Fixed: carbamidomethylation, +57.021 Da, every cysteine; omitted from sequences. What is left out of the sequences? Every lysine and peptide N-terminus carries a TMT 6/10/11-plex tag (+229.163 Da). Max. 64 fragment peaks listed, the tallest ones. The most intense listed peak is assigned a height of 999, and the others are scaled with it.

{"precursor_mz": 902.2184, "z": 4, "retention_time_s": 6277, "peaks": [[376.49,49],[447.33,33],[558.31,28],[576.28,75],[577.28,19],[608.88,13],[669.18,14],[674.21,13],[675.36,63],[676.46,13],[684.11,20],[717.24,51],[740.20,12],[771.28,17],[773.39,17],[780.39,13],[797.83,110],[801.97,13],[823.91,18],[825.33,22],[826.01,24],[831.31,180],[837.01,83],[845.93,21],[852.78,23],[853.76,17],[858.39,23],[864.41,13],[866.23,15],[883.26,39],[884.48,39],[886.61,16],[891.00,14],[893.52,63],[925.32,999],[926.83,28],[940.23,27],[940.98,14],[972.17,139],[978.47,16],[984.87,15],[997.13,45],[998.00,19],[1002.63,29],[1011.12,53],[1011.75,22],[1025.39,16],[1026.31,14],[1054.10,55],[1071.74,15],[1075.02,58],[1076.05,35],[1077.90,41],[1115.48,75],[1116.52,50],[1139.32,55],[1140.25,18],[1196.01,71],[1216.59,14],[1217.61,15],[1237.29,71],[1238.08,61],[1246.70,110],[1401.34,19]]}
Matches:
  VDSPGRTEPCT[+79.9663]AALDLGVQLTPETLVEAK (prob. 45%)
  VDS[+79.9663]PGRTEPCTAALDLGVQLTPETLVEAK (prob. 45%)
  VDSPGRT[+79.9663]EPCTAALDLGVQLTPETLVEAK (prob. 10%)
These differ only in where the modification sits.
Source protein: Trinucleotide repeat-containing gene 18 protein (TNRC18, O15417)
Location: 1230-1258
Protein's organism: Homo sapiens
Precursor neutral mass: 3604.844 Da
Marked peaks (first sequence):
y2 447.33
y3 576.28
y3 isotope 577.28
y4 675.36
y4 isotope 676.46
b7-NH3 925.32
b16^2+ 997.13
b18^2+ 1075.02
y8 1115.48
y8 isotope 1116.52

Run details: Biological source: Homo sapiens. Experimental condition: strain: HEK293T; material: cells; extract: phosphopeptide enrichment (Fe-NTA); fraction: 6. Digestion of the proteins employed trypsin. Fragment spectra were generated by CID and measured on Orbitrap Fusion Lumos. Fragments were measured at unit resolution, so match them within 0.5 m/z.